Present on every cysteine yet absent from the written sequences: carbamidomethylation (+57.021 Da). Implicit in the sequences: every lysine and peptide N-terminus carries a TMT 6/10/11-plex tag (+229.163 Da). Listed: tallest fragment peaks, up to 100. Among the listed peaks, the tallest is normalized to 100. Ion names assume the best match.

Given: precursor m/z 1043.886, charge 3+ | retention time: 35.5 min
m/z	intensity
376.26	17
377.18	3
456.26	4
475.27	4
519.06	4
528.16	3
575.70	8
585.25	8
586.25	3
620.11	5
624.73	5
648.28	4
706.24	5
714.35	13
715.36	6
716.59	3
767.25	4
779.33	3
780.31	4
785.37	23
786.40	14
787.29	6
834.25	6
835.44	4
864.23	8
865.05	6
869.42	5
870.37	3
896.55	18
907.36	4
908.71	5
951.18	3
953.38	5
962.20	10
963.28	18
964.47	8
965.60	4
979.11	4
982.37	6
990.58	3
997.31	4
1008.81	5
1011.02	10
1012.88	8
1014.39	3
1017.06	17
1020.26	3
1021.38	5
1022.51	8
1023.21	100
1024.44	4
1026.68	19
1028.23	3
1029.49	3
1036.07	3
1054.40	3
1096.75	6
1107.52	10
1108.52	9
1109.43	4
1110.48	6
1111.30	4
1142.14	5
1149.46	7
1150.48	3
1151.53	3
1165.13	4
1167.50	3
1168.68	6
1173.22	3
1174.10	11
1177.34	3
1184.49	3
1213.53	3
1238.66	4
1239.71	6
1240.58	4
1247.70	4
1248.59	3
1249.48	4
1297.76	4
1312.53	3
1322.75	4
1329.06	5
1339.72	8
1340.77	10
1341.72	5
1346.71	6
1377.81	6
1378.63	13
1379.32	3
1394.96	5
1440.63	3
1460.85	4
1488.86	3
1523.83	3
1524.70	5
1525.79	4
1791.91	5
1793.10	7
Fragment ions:
- y1, 376.26
- y2, 475.27
- y6, 963.28
- y7, 1110.48
- y19(2+), 1173.22
- b2, 456.26
- b3, 585.25
- b4, 714.35
- b5, 785.37
- b7, 953.38
- b10, 1238.66
- b11, 1339.72
- b17(2+), 1011.02
- b23(2+), 1377.81
- y1+i, 377.18
- b3+i, 586.25
- b4+i, 715.36
- b5+i, 786.40
- y6+i, 964.47
- y7+i, 1111.30
Proposed peptides:
- IIEEAPATIATPAVFEHM(ox)EQCAVK (prob. 99%)
Mods: oxidation on M18
Molecular formula: C133[13C]8H227N31[15N]2O42S2
Share of listed intensity explained: 24%
Cleavages seen: 11 of 23
Protein: Acetyl-CoA carboxylase 1 (ACACA, Q13085)
Precursor neutral mass: 3128.636 Da

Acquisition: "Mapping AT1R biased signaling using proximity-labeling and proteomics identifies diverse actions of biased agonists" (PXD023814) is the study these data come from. The sample was sourced from Homo sapiens. Experimental condition: material: cells (streptavidin-enriched proximity-labeled proteins); genotype: doxycycline-inducible AT1R-APEX overexpression; extract: biotin-streptavidin enrichment; method: TMT multiplexed labeling, Orbitrap. The digesting enzyme was trypsin. These are CID spectra. Fragments were measured at unit resolution, so match them within 0.5 m/z.